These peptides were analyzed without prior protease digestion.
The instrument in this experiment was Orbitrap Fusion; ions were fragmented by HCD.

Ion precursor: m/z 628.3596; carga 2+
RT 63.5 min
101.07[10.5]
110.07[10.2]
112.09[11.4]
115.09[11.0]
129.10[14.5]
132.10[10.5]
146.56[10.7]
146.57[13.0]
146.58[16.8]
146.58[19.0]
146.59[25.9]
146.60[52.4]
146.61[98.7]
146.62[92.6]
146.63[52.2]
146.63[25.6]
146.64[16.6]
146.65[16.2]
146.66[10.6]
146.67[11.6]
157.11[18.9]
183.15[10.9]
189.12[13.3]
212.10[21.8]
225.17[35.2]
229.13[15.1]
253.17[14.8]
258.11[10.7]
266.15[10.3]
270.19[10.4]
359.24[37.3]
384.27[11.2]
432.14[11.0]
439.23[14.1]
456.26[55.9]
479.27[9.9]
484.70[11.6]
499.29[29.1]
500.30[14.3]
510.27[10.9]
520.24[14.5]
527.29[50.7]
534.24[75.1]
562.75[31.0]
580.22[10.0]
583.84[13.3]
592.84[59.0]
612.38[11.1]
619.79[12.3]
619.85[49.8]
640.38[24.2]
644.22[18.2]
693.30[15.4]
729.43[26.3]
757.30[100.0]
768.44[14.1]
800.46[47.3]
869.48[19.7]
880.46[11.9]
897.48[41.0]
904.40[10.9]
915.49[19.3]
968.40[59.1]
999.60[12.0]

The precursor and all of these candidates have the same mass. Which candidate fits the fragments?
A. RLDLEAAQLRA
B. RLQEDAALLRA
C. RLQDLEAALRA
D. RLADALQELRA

D

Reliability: very high
Labelled peaks: 101.07 -> immonium Q; 112.09 -> immonium R-NH3; 229.13 -> y2-NH3; 253.17 -> b2-NH3; 258.11 -> internal ADA; 270.19 -> b2; 359.24 -> y3; 439.23 -> b4-NH3; 456.26 -> b4; 510.27 -> b5-NH3; 527.29 -> b5; 583.84 -> b10++; 612.38 -> a6; 619.85 -> precursor-NH3++; 640.38 -> b6; 729.43 -> y6; 768.44 -> b7; 800.46 -> y7; 869.48 -> a8; 880.46 -> b8-NH3; 897.48 -> b8; 915.49 -> y8